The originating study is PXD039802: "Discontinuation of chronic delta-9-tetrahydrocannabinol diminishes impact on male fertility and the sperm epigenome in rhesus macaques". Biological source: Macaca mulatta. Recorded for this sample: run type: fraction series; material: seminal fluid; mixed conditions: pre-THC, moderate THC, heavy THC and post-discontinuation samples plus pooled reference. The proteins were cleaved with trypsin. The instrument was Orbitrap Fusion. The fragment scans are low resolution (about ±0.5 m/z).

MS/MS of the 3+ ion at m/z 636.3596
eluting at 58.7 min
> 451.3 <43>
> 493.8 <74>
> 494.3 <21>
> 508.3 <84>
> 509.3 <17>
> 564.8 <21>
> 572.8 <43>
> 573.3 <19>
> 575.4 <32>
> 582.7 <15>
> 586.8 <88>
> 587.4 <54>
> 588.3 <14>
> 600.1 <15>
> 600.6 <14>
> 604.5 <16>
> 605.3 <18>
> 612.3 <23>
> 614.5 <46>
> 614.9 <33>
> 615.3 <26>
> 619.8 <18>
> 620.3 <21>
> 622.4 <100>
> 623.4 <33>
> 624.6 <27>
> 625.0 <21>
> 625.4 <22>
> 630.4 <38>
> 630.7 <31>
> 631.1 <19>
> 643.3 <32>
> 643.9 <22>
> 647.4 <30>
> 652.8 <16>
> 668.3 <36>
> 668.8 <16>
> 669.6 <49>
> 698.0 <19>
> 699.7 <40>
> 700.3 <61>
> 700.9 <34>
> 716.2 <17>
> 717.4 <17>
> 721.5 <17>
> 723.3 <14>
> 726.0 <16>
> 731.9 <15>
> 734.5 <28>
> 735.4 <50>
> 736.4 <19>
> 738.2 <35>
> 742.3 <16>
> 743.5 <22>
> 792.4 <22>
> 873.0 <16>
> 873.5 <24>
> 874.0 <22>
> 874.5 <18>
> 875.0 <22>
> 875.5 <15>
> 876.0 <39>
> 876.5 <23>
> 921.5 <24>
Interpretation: (+304.21)-TVTHQDWLNGK(+304.21)
Posterior probability: 99%
PTMs: a TMTpro tag on the N-terminus and a TMTpro tag on K11; Molecular formula: C73[13C]14H137N19[15N]4O24; Bond coverage: 6 of 10; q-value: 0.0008; Precursor neutral mass: 1906.057 Da; Peptide ends: one end was not made by the enzyme
Fragment matches: 451.3 y1 | 493.8 b6^2 | 508.3 y2 | 509.3 y2 isotope | 582.7 y7^2 | 586.8 b7^2 | 622.4 y3 | 623.4 y3 isotope | 630.4 precursor-H2O^3 | 643.3 b8^2 | 700.3 b9^2 | 735.4 y4 | 736.4 y4 isotope | 743.5 b4 | 921.5 y5